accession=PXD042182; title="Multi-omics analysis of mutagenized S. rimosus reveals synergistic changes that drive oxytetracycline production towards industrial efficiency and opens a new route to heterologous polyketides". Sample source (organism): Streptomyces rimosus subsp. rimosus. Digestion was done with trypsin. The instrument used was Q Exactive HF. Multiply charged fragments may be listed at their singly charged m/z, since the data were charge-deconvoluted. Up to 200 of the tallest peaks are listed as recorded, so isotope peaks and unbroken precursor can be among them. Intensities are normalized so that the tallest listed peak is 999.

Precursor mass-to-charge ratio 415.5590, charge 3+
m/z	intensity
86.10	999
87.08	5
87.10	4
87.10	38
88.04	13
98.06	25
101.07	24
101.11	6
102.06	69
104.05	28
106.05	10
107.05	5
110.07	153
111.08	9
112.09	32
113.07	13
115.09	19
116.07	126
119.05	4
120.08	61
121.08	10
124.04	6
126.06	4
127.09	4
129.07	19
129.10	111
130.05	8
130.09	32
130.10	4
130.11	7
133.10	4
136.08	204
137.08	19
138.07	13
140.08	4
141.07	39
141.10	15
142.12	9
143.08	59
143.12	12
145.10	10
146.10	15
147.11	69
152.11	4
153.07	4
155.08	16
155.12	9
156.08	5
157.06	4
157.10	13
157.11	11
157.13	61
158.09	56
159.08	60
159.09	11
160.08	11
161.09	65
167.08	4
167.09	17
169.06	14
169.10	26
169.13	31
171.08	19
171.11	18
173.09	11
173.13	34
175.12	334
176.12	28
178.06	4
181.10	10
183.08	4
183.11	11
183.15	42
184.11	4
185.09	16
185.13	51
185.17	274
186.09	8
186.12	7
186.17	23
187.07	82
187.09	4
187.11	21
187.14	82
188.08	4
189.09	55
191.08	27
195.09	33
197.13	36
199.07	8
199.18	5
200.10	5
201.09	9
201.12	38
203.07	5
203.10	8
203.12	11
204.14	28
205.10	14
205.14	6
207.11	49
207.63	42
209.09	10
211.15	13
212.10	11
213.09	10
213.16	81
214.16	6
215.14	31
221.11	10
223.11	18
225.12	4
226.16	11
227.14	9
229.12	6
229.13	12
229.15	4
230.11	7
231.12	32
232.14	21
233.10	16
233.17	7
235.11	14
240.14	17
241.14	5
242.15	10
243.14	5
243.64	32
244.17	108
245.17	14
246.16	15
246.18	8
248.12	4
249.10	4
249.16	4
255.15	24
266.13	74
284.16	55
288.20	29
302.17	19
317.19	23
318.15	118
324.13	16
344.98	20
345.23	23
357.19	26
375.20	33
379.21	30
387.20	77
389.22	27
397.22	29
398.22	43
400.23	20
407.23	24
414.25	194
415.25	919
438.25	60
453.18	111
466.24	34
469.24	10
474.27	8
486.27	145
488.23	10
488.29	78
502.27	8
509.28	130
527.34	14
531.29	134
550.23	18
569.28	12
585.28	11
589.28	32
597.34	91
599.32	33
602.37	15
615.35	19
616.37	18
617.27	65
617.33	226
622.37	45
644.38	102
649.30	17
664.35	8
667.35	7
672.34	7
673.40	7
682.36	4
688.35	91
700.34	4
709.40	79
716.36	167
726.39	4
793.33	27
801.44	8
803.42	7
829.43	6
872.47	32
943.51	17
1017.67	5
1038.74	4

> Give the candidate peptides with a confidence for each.
STLAYSLAGHPK (confident)

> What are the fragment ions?
immonium L/I = 86.10; immonium L/I M+1 = 87.10; immonium K = 101.11; immonium H = 110.07; immonium H M+1 = 111.08; y1-H2O = 129.10; y1-NH3 = 130.09; immonium Y = 136.08; immonium Y M+1 = 137.08; y1 = 147.11; a2 = 161.09; b2-H2O = 171.08; b2 = 189.09; y2-H2O = 226.16; y2-NH3 = 227.14; internal-LAG = 242.15; y2 = 244.17; y2 M+1 = 245.17; y5^2+ = 255.15; internal-AGH = 266.13; b3-H2O = 284.16; b3 = 302.17; internal-LAGH = 379.21; y4 = 438.25; y5 = 509.28; y6 = 622.37; y7 = 709.40; y8 = 872.47; y9 = 943.51

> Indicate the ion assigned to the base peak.
mz=86.10; ion=immonium L/I; description=the immonium ion of leucine or isoleucine

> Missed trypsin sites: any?
No, none.

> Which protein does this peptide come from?
ABC transporter domain-containing protein (SRIMR7_31535, A0ABY3Z8R0), residues 47 to 58.

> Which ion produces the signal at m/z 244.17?
Assignment for m/z 244.17: y2, i.e. the last 2 residues (PK), charge 1+.